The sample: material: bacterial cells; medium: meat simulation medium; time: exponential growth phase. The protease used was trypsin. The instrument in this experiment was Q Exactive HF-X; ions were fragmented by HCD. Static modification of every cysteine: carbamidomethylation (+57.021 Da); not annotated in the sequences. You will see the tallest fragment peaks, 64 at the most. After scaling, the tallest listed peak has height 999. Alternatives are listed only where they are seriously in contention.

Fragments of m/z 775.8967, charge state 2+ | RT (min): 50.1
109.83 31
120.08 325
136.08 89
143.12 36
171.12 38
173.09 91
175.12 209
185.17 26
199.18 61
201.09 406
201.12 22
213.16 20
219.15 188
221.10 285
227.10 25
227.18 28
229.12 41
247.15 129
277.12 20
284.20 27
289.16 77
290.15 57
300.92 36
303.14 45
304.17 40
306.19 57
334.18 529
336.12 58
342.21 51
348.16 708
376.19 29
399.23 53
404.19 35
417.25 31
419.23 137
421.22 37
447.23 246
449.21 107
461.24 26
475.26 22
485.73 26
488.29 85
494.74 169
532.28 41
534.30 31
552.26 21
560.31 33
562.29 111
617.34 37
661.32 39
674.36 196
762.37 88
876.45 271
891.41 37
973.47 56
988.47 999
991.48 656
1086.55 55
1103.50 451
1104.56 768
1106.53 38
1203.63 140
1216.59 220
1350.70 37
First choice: AEFVIDTTGEALER 99%
Formula: C67H107N17O25
Monoisotopic mass: 1549.7624 Da
Bonds covered: 11 of 13
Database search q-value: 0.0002
Observed mass: 1549.779 Da
Interpreted peaks: F immonium 120.08, a2 173.09, y1 175.12, internal VI-CO 185.17, b2 201.09, internal VI 213.16, internal FV-CO 219.15, internal ID 229.12, internal FV 247.15, internal EF 277.12, y2 304.17, b3 348.16, internal EFV 376.19, y3 417.25, b4 447.23, internal FVID 475.26, y4 488.29, b5 560.31, y5 617.34, y6 674.36, y8 876.45, y9-H2O 973.47, y9 991.48, y10-H2O 1086.55, y10 1104.56, y11 1203.63, y12 1350.70
Probable second peptide in the scan: YGIIDPETEIEDR, charge 2, m/z 775.38; its peaks: b2 221.10, y2 290.15, b3 334.18, y4 532.28, b5 562.29, y5 661.32, y6 762.37, y7 891.41, y8 988.47, y9 1103.50, y10 1216.59